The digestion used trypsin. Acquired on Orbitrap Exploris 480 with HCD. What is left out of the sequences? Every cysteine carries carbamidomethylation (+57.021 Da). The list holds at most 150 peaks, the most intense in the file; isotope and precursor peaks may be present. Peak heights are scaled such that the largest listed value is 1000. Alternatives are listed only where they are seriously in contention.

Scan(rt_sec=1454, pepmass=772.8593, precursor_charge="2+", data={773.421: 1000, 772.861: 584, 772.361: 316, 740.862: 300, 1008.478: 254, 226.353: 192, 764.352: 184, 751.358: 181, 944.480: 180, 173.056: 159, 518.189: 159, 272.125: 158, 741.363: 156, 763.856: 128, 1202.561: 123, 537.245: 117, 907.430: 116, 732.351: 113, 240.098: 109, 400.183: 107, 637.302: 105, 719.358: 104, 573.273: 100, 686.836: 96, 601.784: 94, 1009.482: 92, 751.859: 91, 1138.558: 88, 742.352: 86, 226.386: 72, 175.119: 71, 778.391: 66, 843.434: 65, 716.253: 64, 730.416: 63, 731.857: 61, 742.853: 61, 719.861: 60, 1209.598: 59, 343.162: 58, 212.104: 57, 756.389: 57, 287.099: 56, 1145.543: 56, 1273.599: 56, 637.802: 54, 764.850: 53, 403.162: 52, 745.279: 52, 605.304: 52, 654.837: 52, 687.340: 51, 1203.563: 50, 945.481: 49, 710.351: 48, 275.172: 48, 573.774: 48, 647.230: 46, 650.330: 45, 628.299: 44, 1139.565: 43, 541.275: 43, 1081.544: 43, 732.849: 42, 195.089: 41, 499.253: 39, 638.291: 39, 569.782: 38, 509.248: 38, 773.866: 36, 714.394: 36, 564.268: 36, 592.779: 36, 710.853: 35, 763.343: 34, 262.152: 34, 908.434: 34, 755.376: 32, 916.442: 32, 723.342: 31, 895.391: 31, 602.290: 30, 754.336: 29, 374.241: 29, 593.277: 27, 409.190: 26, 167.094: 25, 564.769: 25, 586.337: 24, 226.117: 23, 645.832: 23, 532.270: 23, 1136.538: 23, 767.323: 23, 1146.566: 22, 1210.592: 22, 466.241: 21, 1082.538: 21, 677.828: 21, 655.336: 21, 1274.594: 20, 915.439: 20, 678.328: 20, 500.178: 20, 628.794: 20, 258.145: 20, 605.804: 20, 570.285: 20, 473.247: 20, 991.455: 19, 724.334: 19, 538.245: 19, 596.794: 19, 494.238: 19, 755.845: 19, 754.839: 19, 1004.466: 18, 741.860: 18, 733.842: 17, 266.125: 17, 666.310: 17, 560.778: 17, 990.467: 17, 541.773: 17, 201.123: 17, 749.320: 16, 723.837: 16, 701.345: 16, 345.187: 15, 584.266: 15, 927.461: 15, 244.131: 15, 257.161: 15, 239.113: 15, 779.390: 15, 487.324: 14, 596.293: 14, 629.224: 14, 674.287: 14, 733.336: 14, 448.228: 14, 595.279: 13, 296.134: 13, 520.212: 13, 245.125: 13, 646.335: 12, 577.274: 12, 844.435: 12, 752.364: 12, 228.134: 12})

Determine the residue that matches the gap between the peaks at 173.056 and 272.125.
The match is valine (V): gap 99.069, residue mass 99.068.

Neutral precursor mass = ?
From (m/z − 1.00728) × 2 we get 1543.704 Da.

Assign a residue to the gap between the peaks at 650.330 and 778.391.
The residue matching the gap of 128.061 is glutamine (Q), residue mass 128.059.

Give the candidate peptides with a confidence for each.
{"(+43.01)-EVAGHTEQLQM(+15.99)SR": 0.90}

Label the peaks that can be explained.
y1+ +R 175.12 | y2+ +S 262.15 | y3+ +M(+15.99) 409.19 | y5+ +LQ 650.33 | y6+ +Q 778.39 | y7+ +E 907.43 | y9+ +HT 1145.54 | y9++ 573.27 | y10+ +G 1202.56 | y10++ 601.78 | y11+ +A 1273.60 | y11++ 637.30 | y12++ +V 686.84 | b1+ +(+43.01)-E 173.06 | b2+ +V 272.13 | b3+ +A 343.16 | b4+ +G 400.18 | b5+ +H 537.25 | b6+ +T 638.29 | b8+ +EQ 895.39 | b9+ +L 1008.48 | b10+ +Q 1136.54 | y2-NH3+ 245.13 | y3-CH4SO+ 345.19 | y4-CH4SO+ 473.25 | y6-CH4SO+ 714.39 | y7-CH4SO+ 843.43 | y8-CH4SO+ 944.48 | y9-CH4SO+ 1081.54 | y9-CH4SO++ 541.28 | y9-H2O++ 564.27 | y10-CH4SO+ 1138.56 | y10-CH4SO++ 569.78 | y10-H2O++ 592.78 | y11-CH4SO+ 1209.60 | y11-CH4SO++ 605.30 | y11-H2O++ 628.30 | y12-CH4SO++ 654.84 | y12-H2O++ 677.83 | b7-H2O+ 749.32 | b9-H2O+ 990.47 | b9-NH3+ 991.46 | a2+ 244.13 | a5+ 509.25 | precursor-CH4SO++ 740.86 | precursor-H2O++ 763.86 | precursor-NH3++ 764.35 | precursor++ 772.86 | int GH-CO 167.09 | int GH 195.09 | int VAG 228.13 | int HT 239.11 | int AGH 266.13 | int GHT 296.13 | int EQLQ 499.25 | b5+ isotope 538.25 | y9-CH4SO++ isotope 541.77 | y9-H2O++ isotope 564.77 | y10-CH4SO++ isotope 570.29 | y9++ isotope 573.77 | y10-H2O++ isotope 593.28 | y10++ isotope 602.29 | y11-CH4SO++ isotope 605.80 | y11++ isotope 637.80 | y12-CH4SO++ isotope 655.34 | y12-H2O++ isotope 678.33 | y12++ isotope 687.34 | precursor-CH4SO++ isotope 741.36 | precursor-CH4SO++ 2nd isotope 741.86 | precursor-NH3++ isotope 764.85 | y6+ isotope 779.39 | y7-CH4SO+ isotope 844.44 | y7+ isotope 908.43 | y8-CH4SO+ isotope 945.48 | b9+ isotope 1009.48 | y9-CH4SO+ isotope 1082.54 | y10-CH4SO+ isotope 1139.57 | y10+ isotope 1203.56 | y11-CH4SO+ isotope 1210.59 | y11+ isotope 1274.59